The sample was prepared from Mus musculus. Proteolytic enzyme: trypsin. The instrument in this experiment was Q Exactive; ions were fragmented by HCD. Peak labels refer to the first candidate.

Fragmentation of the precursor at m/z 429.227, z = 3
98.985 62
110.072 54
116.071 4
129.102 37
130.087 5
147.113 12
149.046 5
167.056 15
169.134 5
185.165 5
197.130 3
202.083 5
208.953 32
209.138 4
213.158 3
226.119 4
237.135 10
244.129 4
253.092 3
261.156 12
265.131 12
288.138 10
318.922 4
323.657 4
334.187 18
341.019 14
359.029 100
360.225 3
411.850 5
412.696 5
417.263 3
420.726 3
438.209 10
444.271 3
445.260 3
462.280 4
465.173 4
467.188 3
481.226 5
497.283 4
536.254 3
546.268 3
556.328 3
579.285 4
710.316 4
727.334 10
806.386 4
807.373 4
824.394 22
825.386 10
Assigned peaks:
| m/z | ion |
|---|---|
| 147.113 | y1 |
| 261.156 | y2 |
| 360.225 | y3 |
| 497.283 | y4 |
| 727.334 | y6 |
| 824.394 | y7 |
| 412.696 | y7++ |
| 481.226 | y8++ |
| 579.285 | y10++ |
| 462.280 | b4 |
| 129.102 | y1-H2O |
| 130.087 | y1-NH3 |
| 244.129 | y2-NH3 |
| 710.316 | y6-NH3 |
| 806.386 | y7-H2O |
| 807.373 | y7-NH3 |
| 444.271 | b4-H2O |
| 445.260 | b4-NH3 |
| 334.187 | int(PVH) |
| 465.173 | int(HPN[Deamidated]D) |
| 467.188 | int(N[Deamidated]DHV) |
| 546.268 | int(PVHPN[Deamidated]) |
| 110.072 | imm H |
Ranking:
#1 KPVHPN[Deamidated]DHVNK (90%)
Molecular formula: C56H88N18O17
Monoisotopic mass: 1284.6575 Da
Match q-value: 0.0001
Protein's organism: Mus musculus
Observed mass: 1284.659 Da
Order not fixed by the main ion series: P2-V3, N6-D7